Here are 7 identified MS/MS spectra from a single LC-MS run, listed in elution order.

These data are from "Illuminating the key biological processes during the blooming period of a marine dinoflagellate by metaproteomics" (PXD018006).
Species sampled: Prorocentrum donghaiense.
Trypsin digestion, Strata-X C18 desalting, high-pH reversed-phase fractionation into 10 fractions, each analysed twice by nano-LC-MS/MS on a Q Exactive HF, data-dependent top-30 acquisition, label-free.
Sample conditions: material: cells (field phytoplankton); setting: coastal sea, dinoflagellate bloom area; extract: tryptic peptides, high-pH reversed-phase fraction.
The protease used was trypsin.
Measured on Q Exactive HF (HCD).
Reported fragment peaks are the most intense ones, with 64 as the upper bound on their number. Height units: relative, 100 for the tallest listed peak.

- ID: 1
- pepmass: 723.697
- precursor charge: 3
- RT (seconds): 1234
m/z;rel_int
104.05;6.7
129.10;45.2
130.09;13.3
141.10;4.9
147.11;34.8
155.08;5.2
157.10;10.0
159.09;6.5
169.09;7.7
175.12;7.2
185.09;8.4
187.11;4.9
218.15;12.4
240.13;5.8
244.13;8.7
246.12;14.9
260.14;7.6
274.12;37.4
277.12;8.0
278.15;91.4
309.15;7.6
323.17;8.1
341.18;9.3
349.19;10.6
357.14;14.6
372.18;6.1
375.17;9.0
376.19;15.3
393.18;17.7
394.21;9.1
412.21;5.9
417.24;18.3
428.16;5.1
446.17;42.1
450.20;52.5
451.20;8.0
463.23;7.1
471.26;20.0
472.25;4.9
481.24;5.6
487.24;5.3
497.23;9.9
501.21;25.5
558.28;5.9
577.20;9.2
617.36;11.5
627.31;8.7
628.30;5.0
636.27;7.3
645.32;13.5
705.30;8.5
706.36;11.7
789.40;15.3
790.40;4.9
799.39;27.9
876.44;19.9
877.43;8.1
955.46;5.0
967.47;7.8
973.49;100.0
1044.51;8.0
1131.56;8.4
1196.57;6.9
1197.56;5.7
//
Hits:
  KN(deam)QVSSPGPAASAPSGDSIGAAAK | probable
  KNQ(deam)VSSPGPAASAPSGDSIGAAAK | outside chance
Localization is not certain.
Molecular formula: C90H149N27O35; Neutral mass: 2168.069 Da
Labelled peaks, taking the likeliest candidate: 973.49 [y11], 129.10 [y1-H2O], 147.11 [y1], 799.39 [b8], 471.26 [b4], 876.44 [y10], 417.24 [y5], 789.40 [y9], 357.14 [int PSGD], 645.32 [b6], 130.09 [y1-NH3], 218.15 [y2], 617.36 [y7], 394.21 [int PGPAA], 627.31 [b6-H2O], 244.13 [b2], 1131.56 [y13], 323.17 [b6^2], 967.47 [b10], 1196.57 [b13], 372.18 [b3], 558.28 [b5], 240.13 [int PAA], 487.24 [y11^2], 628.30 [b6-NH3]

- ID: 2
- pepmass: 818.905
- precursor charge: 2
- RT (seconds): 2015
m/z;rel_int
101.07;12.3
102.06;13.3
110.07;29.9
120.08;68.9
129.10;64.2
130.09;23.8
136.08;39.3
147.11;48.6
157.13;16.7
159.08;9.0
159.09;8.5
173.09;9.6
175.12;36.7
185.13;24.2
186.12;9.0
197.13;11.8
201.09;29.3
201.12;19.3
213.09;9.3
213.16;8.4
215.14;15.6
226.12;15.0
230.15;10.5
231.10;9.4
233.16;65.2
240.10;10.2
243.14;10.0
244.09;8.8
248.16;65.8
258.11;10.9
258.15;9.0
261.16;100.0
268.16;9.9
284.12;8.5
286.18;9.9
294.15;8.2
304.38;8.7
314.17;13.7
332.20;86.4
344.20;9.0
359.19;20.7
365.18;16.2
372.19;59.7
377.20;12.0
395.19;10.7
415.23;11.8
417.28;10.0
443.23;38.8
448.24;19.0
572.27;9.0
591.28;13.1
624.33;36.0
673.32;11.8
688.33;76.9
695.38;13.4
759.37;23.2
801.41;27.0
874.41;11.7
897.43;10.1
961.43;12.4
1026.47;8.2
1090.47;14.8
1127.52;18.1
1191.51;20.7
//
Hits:
  FLALTESDAPPEAM(ox)K picked at isotope +1 | secure
Molecular formula: C72H114N16O25S; Neutral mass: 1635.795 Da (M+1 peak)
Labelled peaks: 261.16 [b2], 332.20 [b3], 688.33 [y6], 120.08 [imm. F], 233.16 [a2], 129.10 [y1-H2O], 147.11 [y1], 624.33 [y6-CH4SO], 130.09 [y1-NH3], 759.37 [y7], 1191.51 [y11], 1127.52 [y11-CH4SO], 365.18 [y3], 1090.47 [y10], 102.06 [imm. E], 591.28 [y5], 961.43 [y9], 395.19 [int APPE], 230.15 [y2-CH4SO], 897.43 [y9-CH4SO], 286.18 [int ALT], 268.16 [int ALT-H2O], 284.12 [int DAP], 1026.47 [y10-CH4SO], 294.15 [y2]

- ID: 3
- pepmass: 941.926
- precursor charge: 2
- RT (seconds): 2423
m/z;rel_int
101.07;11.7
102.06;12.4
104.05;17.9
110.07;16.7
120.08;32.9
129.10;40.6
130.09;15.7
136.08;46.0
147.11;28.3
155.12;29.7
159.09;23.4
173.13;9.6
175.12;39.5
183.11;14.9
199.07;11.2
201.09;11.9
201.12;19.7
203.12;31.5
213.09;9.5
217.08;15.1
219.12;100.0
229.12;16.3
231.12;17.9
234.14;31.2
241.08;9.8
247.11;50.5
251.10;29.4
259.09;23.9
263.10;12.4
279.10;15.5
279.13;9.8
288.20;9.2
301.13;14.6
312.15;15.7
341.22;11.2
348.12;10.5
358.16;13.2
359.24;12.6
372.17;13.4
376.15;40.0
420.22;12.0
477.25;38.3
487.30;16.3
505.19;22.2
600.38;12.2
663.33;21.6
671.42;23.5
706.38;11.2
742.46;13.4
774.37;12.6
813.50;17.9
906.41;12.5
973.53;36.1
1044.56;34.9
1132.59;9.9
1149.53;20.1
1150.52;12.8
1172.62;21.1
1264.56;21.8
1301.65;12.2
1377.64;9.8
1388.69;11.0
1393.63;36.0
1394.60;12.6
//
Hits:
  M(ox)VEELDGSVNEWGWSK picked at isotope +1 | secure
Molecular formula: C82H120N20O29S; Neutral mass: 1881.837 Da (M+1 peak)
Labelled peaks: 219.12 [a2], 247.11 [b2], 129.10 [y1-H2O], 376.15 [b3], 477.25 [y4], 234.14 [y2], 147.11 [y1], 159.09 [imm. W], 505.19 [b4], 1264.56 [y11], 663.33 [y5], 1149.53 [y10], 104.05 [imm. M], 312.15 [b3-CH4SO], 130.09 [y1-NH3], 183.11 [b2-CH4SO], 372.17 [int EEL], 906.41 [y7], 102.06 [imm. E], 420.22 [y3], 1377.64 [y12]

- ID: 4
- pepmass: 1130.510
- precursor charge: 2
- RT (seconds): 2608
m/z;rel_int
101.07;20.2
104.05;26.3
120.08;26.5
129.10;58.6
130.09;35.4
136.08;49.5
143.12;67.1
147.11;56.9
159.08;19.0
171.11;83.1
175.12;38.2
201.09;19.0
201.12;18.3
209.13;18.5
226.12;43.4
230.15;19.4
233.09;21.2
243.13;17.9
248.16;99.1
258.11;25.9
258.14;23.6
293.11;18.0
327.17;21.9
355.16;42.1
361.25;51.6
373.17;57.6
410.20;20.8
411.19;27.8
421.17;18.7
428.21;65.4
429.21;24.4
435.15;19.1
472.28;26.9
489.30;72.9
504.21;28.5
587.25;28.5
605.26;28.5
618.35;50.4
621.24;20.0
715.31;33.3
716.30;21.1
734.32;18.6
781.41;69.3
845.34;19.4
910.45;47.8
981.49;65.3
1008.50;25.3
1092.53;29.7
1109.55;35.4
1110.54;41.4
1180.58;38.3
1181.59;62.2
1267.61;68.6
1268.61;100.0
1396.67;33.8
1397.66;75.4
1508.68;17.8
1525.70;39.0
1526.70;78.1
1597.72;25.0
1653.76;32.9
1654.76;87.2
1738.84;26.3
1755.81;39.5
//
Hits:
  GLSDMTGAEESAQAEYEQLTK picked at isotope +2 | probable
  GLSDMTGAEESAQ(deam)AEYEQLTK picked at isotope +1 | outside chance
A deamidated peptide is hard to tell from a heavier isotope of the unmodified one.
Molecular formula: C93H148N24O39S; Neutral mass: 2259.005 Da (M+2 peak)
Labelled peaks, taking the likeliest candidate: 1268.61 [y11 13C], 248.16 [y2], 1654.76 [y15 13C], 171.11 [b2], 1526.70 [y13 13C], 489.30 [y4], 781.41 [y6], 1267.61 [y11], 143.12 [a2], 981.49 [y8], 1181.59 [y10 13C], 129.10 [y1-H2O], 373.17 [b4], 147.11 [y1], 361.25 [y3], 618.35 [y5], 136.08 [imm. Y], 910.45 [y7], 355.16 [b4-H2O], 1525.70 [y13], 1180.58 [y10], 130.09 [y1-NH3], 1109.55 [y9], 1396.67 [y12], 715.31 [b8-H2O], 1653.76 [y15], 1092.53 [y9-NH3], 504.21 [b5], 587.25 [b6-H2O], 605.26 [b6], 472.28 [y4-NH3], 104.05 [imm. M], 258.11 [int EQ], 258.14 [b3], 233.09 [int MT], 101.07 [imm. Q], 230.15 [a3], 435.15 [int SDMT], 201.09 [int AE], 159.08 [int TG], 421.17 [int YEQ], 201.12 [int LS], 293.11 [int EY], 1508.68 [y13-NH3]

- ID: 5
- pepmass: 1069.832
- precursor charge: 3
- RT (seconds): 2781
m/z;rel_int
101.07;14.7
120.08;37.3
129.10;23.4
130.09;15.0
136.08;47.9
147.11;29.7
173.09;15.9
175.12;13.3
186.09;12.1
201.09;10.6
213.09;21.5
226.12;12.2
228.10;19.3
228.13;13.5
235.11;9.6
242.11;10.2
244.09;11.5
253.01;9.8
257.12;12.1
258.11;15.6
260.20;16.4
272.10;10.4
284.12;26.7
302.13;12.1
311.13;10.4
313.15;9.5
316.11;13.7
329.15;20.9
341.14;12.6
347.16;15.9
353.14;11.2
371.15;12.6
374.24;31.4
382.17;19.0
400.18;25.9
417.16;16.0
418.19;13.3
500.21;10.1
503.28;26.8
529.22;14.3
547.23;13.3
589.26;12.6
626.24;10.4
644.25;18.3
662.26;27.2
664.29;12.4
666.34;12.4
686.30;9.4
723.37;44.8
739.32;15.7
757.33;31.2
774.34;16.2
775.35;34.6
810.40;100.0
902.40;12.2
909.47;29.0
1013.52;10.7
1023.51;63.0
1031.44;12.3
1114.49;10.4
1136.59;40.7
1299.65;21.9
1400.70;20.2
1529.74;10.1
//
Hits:
  SSATAEDLPDASFAGQQETYLNVSGYENLK picked at isotope +2 | probable
Molecular formula: C138H209N35O53; Neutral mass: 3206.474 Da (M+2 peak)
Labelled peaks: 810.40 [y7], 1023.51 [y9], 136.08 [imm. Y], 723.37 [y6], 1136.59 [y10], 120.08 [imm. F], 775.35 [b8], 374.24 [y3], 757.33 [b8-H2O], 147.11 [y1], 909.47 [y8], 662.26 [b7], 503.28 [y4], 284.12 [int PDA], 400.18 [b5-H2O], 129.10 [y1-H2O], 1299.65 [y11], 213.09 [int PD], 329.15 [b4-H2O], 1400.70 [y12], 228.10 [b3-H2O], 644.25 [b7-H2O], 260.20 [y2], 417.16 [int TAED], 173.09 [int AT], 347.16 [b4], 258.11 [int QE], 130.09 [y1-NH3], 101.07 [imm. Q], 529.22 [b6-H2O], 316.11 [int AED], 228.13 [int LN], 547.23 [b6], 418.19 [b5], 589.26 [int PDASFA], 371.15 [int PDAS], 666.34 [y5], 257.12 [int QQ], 302.13 [int TAE], 186.09 [int GQ], 244.09 [int EN], 201.09 [int AE], 1529.74 [y13], 235.11 [int SF]

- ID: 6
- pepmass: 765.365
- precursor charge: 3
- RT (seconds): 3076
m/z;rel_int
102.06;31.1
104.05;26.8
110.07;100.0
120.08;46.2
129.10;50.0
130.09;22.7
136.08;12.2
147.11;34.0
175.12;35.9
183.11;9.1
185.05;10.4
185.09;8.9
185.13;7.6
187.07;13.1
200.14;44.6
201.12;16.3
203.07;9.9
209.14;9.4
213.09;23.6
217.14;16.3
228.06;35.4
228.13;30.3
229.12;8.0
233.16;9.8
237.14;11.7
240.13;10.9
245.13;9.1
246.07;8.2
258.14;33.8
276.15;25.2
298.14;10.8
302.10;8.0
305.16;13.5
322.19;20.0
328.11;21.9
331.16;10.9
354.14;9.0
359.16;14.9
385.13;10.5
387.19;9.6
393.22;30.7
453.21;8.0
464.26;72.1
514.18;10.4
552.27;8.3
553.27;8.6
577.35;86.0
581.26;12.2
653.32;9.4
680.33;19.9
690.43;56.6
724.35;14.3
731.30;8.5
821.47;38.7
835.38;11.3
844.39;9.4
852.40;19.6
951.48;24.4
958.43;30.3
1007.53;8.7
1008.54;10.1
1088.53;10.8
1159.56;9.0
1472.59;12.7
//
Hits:
  NLSEHVYDPDDGEMLLAAFR picked at isotope +2 | secure
Molecular formula: C100H150N26O34S; Neutral mass: 2293.073 Da (M+2 peak)
Labelled peaks: 110.07 [imm. H], 577.35 [y5], 464.26 [y4], 690.43 [y6], 120.08 [imm. F], 200.14 [a2], 821.47 [y7], 175.12 [y1], 102.06 [imm. E], 393.22 [y3], 958.43 [b8], 228.13 [b2], 104.05 [imm. M], 213.09 [int DP], 328.11 [int DPD], 322.19 [y2], 680.33 [b6], 201.12 [int LS], 217.14 [int ML-CO], 305.16 [y2-NH3], 187.07 [int GE], 581.26 [b5], 136.08 [imm. Y], 237.14 [int HV], 298.14 [b3-NH3], 514.18 [int PDDGE], 1008.54 [y9 13C], 209.14 [int HV-CO], 245.13 [int ML], 183.11 [int LS-H2O], 354.14 [int SEH], 185.09 [int DP-CO], 1007.53 [y9], 553.27 [y10-NH3^2], 453.21 [int SEHV], 302.10 [int DGE], 185.13 [int LA]

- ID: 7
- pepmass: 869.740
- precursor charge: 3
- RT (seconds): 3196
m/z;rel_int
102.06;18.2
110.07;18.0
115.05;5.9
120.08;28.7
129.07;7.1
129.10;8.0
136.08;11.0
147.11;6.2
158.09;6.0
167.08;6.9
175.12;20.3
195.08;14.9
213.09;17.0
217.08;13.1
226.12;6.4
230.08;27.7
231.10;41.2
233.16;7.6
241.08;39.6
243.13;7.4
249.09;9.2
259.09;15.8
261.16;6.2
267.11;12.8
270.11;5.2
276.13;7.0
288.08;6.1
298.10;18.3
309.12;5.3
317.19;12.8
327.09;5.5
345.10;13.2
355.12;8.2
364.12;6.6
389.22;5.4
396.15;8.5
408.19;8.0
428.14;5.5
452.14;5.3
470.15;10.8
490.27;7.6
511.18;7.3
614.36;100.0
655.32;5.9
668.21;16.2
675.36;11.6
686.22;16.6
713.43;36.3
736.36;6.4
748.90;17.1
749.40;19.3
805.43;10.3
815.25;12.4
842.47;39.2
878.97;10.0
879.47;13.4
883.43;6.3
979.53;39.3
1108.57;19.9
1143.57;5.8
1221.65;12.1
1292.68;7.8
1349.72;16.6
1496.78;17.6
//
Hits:
  EEGGEDTMFIFGALEHEVPAISAR picked at isotope +2 | probable
Molecular formula: C114H173N29O39S; Neutral mass: 2606.198 Da (M+2 peak)
Labelled peaks: 614.36 [y6], 231.10 [a2], 241.08 [b2-H2O], 979.53 [y9], 842.47 [y8], 713.43 [y7], 120.08 [imm. F], 175.12 [y1], 1108.57 [y10], 749.40 [y14^2 13C], 298.10 [b3-H2O], 102.06 [a1], 110.07 [imm. H], 1496.78 [y14], 748.90 [y14^2], 1349.72 [y13], 259.09 [b2], 879.47 [y16^2 13C], 217.08 [int DT], 267.11 [int EH], 1221.65 [y11], 675.36 [y13^2], 805.43 [y15^2], 878.97 [y16^2], 396.15 [int EHE], 355.12 [b4-H2O], 1292.68 [y12], 490.27 [y9^2], 233.16 [int FI-CO], 243.13 [int LE], 129.07 [int GA], 276.13 [int FGA], 261.16 [int FI], 158.09 [y1-NH3], 115.05 [int GG], 389.22 [int IFGA]